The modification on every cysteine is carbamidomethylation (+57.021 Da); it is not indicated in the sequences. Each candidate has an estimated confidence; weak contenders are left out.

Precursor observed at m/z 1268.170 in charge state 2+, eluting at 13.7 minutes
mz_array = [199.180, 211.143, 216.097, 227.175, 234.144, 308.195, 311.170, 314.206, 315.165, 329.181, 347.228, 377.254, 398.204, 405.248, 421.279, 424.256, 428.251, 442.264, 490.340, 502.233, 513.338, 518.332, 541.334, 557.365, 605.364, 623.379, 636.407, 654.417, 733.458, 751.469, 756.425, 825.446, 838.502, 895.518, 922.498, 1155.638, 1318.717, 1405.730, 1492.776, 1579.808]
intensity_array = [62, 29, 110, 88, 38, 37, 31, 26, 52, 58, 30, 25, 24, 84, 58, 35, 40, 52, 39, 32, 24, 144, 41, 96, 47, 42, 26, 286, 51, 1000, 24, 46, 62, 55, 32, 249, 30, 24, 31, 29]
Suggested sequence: LLSQVSGASLSSSYPYGSPPPLISK
Probability: 99%
Mods: none | Intensity explained: 93% | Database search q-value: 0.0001 | Order not fixed by the main ion series: S6-A8, S9-L10, S13-Y14, P15-Y16, P21-L22, S24-K25
Explained peaks: 234.144 y2 | 347.228 y3 | 557.365 y5 | 654.417 y6 | 751.469 y7 | 838.502 y8 | 895.518 y9 | 1155.638 y11 | 1405.730 y13 | 1492.776 y14 | 1579.808 y15 | 227.175 b2 | 314.206 b3 | 442.264 b4 | 541.334 b5 | 756.425 b8 | 636.407 y6-H2O | 733.458 y7-H2O | 424.256 b4-H2O | 825.446 b9-H2O | 199.180 a2 | 513.338 a5 | 211.143 int. PL | 216.097 int. SQ | 308.195 int. PPL | 311.170 int. LSQ-H2O | 315.165 int. SQV | 329.181 int. LSQ | 405.248 int. PPPL | 421.279 int. PPLI | 428.251 int. LSQV | 518.332 int. PPPLI | 605.364 int. PPPLIS

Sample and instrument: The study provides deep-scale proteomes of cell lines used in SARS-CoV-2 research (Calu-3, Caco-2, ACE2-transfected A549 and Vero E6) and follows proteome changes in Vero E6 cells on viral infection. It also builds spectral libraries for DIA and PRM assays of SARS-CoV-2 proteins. Protein cleavage by trypsin. MS instrument: Orbitrap Fusion Lumos.